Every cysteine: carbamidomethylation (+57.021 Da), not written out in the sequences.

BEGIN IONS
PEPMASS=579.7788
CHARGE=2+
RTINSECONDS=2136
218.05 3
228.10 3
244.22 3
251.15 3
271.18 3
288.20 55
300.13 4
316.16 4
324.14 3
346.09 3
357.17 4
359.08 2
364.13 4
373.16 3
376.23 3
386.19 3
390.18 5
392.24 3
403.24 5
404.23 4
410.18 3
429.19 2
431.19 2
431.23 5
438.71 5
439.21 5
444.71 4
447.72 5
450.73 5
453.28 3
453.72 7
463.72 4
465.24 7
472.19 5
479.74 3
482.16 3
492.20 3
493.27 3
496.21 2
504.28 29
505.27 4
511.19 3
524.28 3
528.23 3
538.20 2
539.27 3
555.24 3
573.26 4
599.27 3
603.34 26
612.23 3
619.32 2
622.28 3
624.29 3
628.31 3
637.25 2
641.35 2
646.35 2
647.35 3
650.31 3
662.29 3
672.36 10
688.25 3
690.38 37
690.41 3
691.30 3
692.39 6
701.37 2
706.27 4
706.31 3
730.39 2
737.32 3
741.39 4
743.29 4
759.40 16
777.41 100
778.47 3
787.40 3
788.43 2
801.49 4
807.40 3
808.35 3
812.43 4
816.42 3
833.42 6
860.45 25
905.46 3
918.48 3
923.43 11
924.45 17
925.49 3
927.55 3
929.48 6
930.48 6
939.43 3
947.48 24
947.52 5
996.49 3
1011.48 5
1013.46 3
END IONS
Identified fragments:
y_2: 288.20
y_4: 504.28
y_5: 603.34
y_6: 690.38
y_7: 777.41
y_8: 924.45
y_9: 1011.48
y_2-NH3: 271.18
y_6-H2O: 672.36
y_7-H2O: 759.40
y_8-H2O²⁺: 453.72
y_9-CH4SO: 947.48
b_3-H2O: 364.13
b_5-H2O: 538.20
b_6-H2O: 637.25
Candidate: FSM(ox)SSVTDLR
Confidence in the match: 0.99
Other candidates: none close
Mods: oxidation on M3
Molecular formula: C48H79N13O18S
Calculated monoisotopic mass: 1157.5387 Da
Precursor error: +3.8 ppm
Cleavages seen: 7 of 9
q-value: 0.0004
From protein: Angiotensinogen (agt, A0A8D0DFR4)
Observed mass: 1157.543 Da
Order not fixed by the main ion series: T7-D8, L9-R10

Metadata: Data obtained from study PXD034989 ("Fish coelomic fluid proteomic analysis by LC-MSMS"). Cleavage enzyme: trypsin. Recorded on timsTOF Pro.